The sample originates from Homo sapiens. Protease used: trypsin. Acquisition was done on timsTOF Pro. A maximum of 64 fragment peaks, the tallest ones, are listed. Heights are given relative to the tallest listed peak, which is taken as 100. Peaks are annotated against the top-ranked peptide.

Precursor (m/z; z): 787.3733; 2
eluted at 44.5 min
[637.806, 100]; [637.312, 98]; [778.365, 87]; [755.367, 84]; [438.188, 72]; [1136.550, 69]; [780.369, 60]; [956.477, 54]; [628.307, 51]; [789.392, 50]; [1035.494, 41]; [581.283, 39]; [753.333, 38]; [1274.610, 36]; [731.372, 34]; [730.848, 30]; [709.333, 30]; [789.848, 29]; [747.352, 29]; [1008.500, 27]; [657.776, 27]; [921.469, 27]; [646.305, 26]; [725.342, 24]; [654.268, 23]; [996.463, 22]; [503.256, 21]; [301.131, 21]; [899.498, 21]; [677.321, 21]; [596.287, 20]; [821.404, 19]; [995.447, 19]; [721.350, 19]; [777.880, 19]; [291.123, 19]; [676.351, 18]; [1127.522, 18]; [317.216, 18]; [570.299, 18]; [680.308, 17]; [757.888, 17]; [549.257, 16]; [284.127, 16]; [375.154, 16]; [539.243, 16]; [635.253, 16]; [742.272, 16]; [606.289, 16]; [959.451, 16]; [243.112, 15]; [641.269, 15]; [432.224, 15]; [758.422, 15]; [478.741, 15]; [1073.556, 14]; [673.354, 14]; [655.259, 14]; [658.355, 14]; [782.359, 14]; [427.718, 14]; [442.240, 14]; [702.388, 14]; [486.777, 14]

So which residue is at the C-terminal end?
Lysine [K].

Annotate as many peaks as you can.
301.131 (b2), 317.216 (y3), 438.188 (b3), 539.243 (b4), 628.307 (y11-H2O 2+), 637.312 (y11 2+), 654.268 (b5), 657.776 (b11 2+), 721.350 (y12-H2O 2+), 725.342 (a6), 753.333 (b6), 755.367 (precursor-CH4SO 2+), 778.365 (precursor-H2O 2+), 821.404 (y7), 995.447 (b8), 1035.494 (y9), 1136.550 (y10)

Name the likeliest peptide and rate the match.
NWHTDVIEM[+15.9949]N[+0.9840]GIK, confident

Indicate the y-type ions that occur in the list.
y3, y7, y9, y10 and y11.

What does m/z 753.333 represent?
Identity of m/z 753.333: b6 - the first 6 residues (NWHTDV), charge 1+.

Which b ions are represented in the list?
b2, b3, b4, b5, b6, b8 and b11.